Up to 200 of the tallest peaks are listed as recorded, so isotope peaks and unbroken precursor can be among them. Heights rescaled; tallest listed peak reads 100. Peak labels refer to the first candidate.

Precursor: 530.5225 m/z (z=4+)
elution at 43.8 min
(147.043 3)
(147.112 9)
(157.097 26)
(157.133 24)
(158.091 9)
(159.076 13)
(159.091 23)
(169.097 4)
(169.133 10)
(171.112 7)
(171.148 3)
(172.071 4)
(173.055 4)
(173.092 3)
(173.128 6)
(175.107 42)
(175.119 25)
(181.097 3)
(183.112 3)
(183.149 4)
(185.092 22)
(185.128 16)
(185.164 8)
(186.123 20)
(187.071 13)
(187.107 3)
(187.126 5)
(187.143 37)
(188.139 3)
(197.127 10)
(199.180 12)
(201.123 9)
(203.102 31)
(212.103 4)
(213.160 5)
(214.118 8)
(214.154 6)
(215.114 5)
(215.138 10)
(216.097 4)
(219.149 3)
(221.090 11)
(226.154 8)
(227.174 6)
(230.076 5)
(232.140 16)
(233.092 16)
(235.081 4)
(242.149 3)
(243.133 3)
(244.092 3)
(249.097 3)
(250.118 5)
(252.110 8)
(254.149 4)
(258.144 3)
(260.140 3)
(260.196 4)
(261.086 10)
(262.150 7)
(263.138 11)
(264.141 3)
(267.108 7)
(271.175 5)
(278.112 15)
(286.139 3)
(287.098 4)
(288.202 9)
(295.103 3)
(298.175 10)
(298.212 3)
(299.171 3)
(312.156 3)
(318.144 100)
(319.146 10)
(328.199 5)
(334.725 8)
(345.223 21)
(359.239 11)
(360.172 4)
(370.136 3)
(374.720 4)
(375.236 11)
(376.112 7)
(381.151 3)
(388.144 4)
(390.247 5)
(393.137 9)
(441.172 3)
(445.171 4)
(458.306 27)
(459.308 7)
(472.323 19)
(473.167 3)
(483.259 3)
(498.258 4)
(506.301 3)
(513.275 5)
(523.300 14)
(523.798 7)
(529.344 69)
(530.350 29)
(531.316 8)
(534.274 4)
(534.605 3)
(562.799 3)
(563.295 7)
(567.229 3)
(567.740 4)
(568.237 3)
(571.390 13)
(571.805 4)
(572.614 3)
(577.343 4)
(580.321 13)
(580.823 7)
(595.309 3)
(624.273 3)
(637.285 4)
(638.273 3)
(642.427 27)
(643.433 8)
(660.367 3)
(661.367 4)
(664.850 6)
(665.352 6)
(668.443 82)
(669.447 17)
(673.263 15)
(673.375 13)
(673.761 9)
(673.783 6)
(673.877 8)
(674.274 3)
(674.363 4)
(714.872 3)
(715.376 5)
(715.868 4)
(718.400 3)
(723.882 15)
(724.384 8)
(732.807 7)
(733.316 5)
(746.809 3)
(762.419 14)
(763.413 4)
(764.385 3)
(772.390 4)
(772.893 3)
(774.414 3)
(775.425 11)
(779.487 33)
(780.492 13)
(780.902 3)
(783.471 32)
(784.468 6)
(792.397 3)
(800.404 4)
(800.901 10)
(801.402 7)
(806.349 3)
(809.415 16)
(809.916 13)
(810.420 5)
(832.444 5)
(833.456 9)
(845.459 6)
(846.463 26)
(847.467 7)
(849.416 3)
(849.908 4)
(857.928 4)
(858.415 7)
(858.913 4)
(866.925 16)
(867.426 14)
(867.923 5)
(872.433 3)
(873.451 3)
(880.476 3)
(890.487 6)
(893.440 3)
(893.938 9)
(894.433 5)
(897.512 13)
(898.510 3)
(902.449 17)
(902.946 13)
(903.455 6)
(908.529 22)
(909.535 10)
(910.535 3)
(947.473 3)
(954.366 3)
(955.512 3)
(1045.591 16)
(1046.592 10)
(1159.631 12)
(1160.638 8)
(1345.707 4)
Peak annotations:
175.119 y_1+
232.140 y_2+
345.223 y_3+
458.306 y_4+
642.427 y_6+
779.487 y_7+
390.247 y_7++
908.529 y_8+
1045.591 y_9+
523.300 y_9++
1159.631 y_10+
580.321 y_10++
1345.707 y_11+
723.882 y_12++
780.902 y_13++
809.415 y_14++
866.925 y_15++
902.449 y_16++
203.102 b_2+
158.091 y_1-NH3+
215.114 y_2-NH3+
328.199 y_3-NH3+
571.805 y_10-NH3++
664.850 y_11-NH3++
714.872 y_12-H2O++
715.376 y_12-NH3++
772.390 y_13-NH3++
800.404 y_14-H2O++
800.901 y_14-NH3++
857.928 y_15-H2O++
858.415 y_15-NH3++
893.440 y_16-H2O++
893.938 y_16-NH3++
185.092 b_2-H2O+
298.175 b_3-H2O+
175.107 a_2+
244.092 internal ADG
287.098 internal DGN
298.212 internal IAL
381.151 internal NHE
388.144 internal DGNT
567.229 internal WNHE
159.091 immonium W
459.308 y_4+ M+1
523.798 y_9++ M+1
580.823 y_10++ M+1
643.433 y_6+ M+1
665.352 y_11-NH3++ M+1
724.384 y_12++ M+1
772.893 y_13-NH3++ M+1
780.492 y_7+ M+1
801.402 y_14-NH3++ M+1
809.916 y_14++ M+1
810.420 y_14++ M+2
858.913 y_15-NH3++ M+1
867.426 y_15++ M+1
867.923 y_15++ M+2
894.433 y_16-NH3++ M+1
902.946 y_16++ M+1
903.455 y_16++ M+2
909.535 y_8+ M+1
910.535 y_8+ M+2
1046.592 y_9+ M+1
1160.638 y_10+ M+1
Candidate sequences:
#1 TTIADGNTWNHEHIALLGR, probability 98%
Calculated mass: 2118.0606 Da
Explained intensity: 36%
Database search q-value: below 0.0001
Species: Phaeodactylum tricornutum
Neutral mass: 2118.061 Da
Probable co-eluting peptide: YNDPVLALR, 2+, precursor 530.79. Ions: b_2+ 278.112, y_2+ 288.202, y_3+ 359.239, b_3+ 393.137, y_4+ 472.323, y_5+ 571.390, y_6+ 668.443, y_7+ 783.471, y_8+ 897.512

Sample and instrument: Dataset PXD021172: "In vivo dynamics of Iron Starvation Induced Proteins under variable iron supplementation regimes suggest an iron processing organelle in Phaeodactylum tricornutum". The sample analysed here came from Phaeodactylum tricornutum. Protein digestion was performed with trypsin. Source instrument: Q Exactive Plus.